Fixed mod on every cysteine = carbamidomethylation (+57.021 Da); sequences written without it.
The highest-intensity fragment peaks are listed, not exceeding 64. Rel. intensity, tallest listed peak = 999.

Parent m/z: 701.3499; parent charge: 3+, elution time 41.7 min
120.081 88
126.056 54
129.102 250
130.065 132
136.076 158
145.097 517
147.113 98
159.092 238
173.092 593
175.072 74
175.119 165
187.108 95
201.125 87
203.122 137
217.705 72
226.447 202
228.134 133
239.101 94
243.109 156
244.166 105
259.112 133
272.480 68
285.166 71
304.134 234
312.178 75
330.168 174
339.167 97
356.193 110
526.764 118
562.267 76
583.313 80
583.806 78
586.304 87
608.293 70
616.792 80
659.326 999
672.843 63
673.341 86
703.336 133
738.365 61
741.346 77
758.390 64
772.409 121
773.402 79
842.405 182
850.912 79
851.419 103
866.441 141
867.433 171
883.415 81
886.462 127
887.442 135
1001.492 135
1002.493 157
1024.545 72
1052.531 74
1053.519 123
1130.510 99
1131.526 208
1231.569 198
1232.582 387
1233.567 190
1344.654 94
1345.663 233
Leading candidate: TAMVQNLLTEDNLPSYHR
Assignment confidence: very strong
Formula: C90H144N26O30S | Calculated mass: 2101.0262 Da | Share of listed intensity explained: 48% | Bonds covered: 12 of 17 | Neutral mass: 2101.028 Da
Ion assignments:
- 136.076: imm Y
- 145.097: a2+
- 173.092: b2+
- 175.119: y1+
- 228.134: internal VQ
- 243.109: internal QN
- 304.134: b3+
- 312.178: y2+
- 330.168: y5++
- 356.193: internal QNL
- 562.267: y4+
- 659.326: y5+
- 672.843: y11++
- 673.341: y11++ 13C
- 741.346: b7-NH3+
- 758.390: b7+
- 772.409: y6+
- 886.462: y7+
- 1001.492: y8+
- 1002.493: y8+ 13C
- 1130.510: y9+
- 1231.569: y10+
- 1344.654: y11+

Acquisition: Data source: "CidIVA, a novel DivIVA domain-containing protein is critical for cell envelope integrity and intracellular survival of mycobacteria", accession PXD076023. The sample: organism: Mycobacterium smegmatis; material: cell lysate immunoprecipitate; treatment: anti-FLAG pull-down; time: 12 h growth. Protease for the digest: trypsin. Which instrument and fragmentation? orbitrap and HCD.